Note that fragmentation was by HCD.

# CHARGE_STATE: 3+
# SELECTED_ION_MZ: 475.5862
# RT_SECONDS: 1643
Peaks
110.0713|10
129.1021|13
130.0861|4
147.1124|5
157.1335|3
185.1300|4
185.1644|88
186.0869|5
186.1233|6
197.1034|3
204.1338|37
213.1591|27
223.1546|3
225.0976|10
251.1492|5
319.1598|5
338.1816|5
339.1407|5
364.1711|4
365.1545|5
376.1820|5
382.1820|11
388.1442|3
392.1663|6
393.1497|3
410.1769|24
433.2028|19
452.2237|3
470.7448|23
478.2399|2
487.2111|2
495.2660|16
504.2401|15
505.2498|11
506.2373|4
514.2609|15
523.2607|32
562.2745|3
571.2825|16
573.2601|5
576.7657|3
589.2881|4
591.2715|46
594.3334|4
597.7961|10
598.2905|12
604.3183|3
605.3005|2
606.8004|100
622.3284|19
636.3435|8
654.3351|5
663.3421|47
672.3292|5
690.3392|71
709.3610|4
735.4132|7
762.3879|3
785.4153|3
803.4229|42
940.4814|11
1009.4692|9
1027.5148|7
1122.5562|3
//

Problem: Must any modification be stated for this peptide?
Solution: None.

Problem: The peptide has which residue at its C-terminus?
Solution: K = lysine.

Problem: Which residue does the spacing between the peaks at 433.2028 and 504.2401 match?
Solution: The match is alanine (A): gap 71.0373, residue mass 71.0371.

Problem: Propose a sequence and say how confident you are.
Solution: VLANSHIVSAGGDGK (confidence 0.99)

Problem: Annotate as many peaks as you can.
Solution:
110.0713	imm. H
129.1021	y1-H2O
130.0861	y1-NH3
147.1124	y1
157.1335	internal LA-CO
185.1300	internal LA
185.1644	a2
186.0869	internal AN
186.1233	y2-H2O
197.1034	internal SH-CO
204.1338	y2
213.1591	b2
223.1546	internal HI-CO
225.0976	internal SH
251.1492	internal HI
319.1598	y3
338.1816	internal SHI
339.1407	internal NSH
376.1820	y4
410.1769	internal ANSH
433.2028	y5
452.2237	internal NSHI
470.7448	y10++
487.2111	y6-NH3
504.2401	y6
505.2498	y11-H2O++
514.2609	y11++
562.2745	y12-H2O++
571.2825	y12++
573.2601	y7-H2O
591.2715	y7
594.3334	a6
597.7961	y13-H2O++
598.2905	y13-NH3++
604.3183	b6-H2O
605.3005	b6-NH3
606.8004	y13++
622.3284	b6
654.3351	y14-H2O++
663.3421	y14++
672.3292	y8-H2O
690.3392	y8
735.4132	b7
785.4153	y9-H2O
803.4229	y9
940.4814	y10
1027.5148	y11

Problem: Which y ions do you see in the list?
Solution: y1, y2, y3, y4, y5, y6, y7, y8, y9, y10, y11, y12, y13 and y14.

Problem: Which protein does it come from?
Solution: F-box/WD repeat-containing protein 4 (FBXW4, P57775), residues 170 to 184.

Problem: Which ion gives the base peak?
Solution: m/z 606.8004: y13++, the last 13 residues (ANSHIVSAGGDGK), charge 2+.